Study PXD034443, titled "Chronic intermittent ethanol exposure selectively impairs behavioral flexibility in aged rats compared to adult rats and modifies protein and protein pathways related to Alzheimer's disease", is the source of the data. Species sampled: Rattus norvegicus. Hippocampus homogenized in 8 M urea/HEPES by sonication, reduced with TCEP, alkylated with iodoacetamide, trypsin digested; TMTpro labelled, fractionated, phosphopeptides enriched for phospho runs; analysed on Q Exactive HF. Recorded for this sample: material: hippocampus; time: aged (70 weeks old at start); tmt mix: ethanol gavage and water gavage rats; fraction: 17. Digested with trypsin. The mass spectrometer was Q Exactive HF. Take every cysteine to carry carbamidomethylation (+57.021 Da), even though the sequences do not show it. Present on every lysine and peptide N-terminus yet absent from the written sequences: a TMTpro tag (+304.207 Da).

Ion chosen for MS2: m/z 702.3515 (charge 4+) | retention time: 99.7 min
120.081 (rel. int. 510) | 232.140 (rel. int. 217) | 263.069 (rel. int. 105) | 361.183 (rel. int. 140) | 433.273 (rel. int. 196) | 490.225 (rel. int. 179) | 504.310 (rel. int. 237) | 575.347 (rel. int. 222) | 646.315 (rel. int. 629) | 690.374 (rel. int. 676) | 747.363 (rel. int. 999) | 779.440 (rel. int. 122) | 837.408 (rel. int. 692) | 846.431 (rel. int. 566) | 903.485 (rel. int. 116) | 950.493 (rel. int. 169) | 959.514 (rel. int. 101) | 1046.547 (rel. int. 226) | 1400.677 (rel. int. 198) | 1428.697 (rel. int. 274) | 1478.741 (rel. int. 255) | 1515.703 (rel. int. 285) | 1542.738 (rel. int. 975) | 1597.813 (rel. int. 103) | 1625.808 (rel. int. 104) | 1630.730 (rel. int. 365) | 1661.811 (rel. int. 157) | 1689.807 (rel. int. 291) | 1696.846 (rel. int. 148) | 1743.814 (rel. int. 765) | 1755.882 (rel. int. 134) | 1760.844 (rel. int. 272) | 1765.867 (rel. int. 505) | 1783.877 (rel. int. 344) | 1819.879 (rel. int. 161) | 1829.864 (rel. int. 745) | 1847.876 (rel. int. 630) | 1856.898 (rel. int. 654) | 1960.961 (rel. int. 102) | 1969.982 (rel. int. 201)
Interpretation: QAADM[+15.9949]ILLDDNFASIVTGVEEGR, carrying a sodium ion in place of a proton (+21.982 Da) at an undetermined site
P(correct): 0.90
Explained peaks: y2 at 232.14; y3 at 361.18; y4 at 490.23; y6 at 646.32; y7 at 747.36; y8 at 846.43; y9 at 959.51; y10 at 1046.55; y15 at 1630.73; y16 at 1743.81; y17 at 1856.90; y18 at 1969.98; b1 at 433.27; b2 at 504.31; b3 at 575.35; b4 at 690.37; b5 at 837.41; b6 at 950.49; b10 at 1428.70; b11 at 1542.74; b12 at 1689.81; b13 at 1760.84; b14 at 1847.88; b15 at 1960.96; b11-CH4SO at 1478.74; b12-CH4SO at 1625.81; b13-CH4SO at 1696.85; b14-CH4SO at 1783.88; b14-H2O at 1829.86; a12 at 1661.81; a14 at 1819.88; internal DM[+15.9949] at 263.07; immonium F at 120.08